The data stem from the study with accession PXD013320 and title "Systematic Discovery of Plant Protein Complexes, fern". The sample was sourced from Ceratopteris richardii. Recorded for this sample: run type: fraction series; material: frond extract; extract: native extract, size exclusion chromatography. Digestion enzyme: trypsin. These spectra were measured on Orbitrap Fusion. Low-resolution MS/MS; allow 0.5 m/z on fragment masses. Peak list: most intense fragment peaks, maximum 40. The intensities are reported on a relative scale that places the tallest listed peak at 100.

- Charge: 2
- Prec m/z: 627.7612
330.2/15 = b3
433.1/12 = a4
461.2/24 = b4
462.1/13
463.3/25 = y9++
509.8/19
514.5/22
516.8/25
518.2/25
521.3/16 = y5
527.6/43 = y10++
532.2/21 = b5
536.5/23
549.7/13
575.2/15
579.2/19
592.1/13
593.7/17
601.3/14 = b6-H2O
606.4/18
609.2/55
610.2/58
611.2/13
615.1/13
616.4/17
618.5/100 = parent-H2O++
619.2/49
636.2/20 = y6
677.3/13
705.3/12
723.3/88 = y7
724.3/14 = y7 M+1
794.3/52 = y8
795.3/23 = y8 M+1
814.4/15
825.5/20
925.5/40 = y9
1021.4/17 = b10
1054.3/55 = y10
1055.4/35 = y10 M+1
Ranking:
1) SIEMASDDGDSK: secure, 99%
Elemental formula: C48H79N13O24S; Share of listed intensity explained: 56%; Cleavages seen: 7 of 11; Residues the ladder does not order: S1-I2, D8-D10, S11-K12